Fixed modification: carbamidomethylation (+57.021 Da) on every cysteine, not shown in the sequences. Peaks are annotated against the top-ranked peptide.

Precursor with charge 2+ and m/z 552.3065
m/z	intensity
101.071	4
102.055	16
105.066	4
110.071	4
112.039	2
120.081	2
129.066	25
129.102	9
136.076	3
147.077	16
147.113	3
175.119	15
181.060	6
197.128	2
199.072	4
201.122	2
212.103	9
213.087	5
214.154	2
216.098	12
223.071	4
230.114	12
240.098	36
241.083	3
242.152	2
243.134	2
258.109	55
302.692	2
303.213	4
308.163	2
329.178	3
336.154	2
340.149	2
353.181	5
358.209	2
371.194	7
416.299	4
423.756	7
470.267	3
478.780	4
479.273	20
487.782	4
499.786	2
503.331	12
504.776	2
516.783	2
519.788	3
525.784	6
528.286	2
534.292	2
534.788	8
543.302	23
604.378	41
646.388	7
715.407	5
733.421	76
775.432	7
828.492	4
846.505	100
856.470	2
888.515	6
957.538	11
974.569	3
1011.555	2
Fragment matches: y1 175.119, y2 303.213, y3 416.299, y4 503.331, y5 604.378, y5^2+ 302.692, y6 733.421, y7 846.505, y7^2+ 423.756, y8 974.569, y8^2+ 487.782, b2 258.109, b3 371.194, y6-H2O 715.407, y6-H2O^2+ 358.209, y7-H2O 828.492, y8-NH3 957.538, y8-H2O^2+ 478.780, y8-NH3^2+ 479.273, b2-H2O 240.098, b2-NH3 241.083, b3-H2O 353.181, a1 102.055, a2 230.114, p-H2O^2+ 543.302, SL internal 201.122, QL-CO internal 214.154, QL internal 242.152, LE internal 243.134, imm(Q) 101.071
Proposed peptide: [+42.0106]-SQLETSLKR [0.99]
Formula: C46H82N14O17
Monoisotopic mass: 1102.5982 Da
Share of listed intensity explained: 74%
Neutral mass: 1102.598 Da

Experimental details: Taxonomy: Homo sapiens. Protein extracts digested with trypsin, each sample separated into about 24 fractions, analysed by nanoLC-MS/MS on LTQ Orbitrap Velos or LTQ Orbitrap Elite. Digestion was done with trypsin. Ion dissociation was performed by HCD.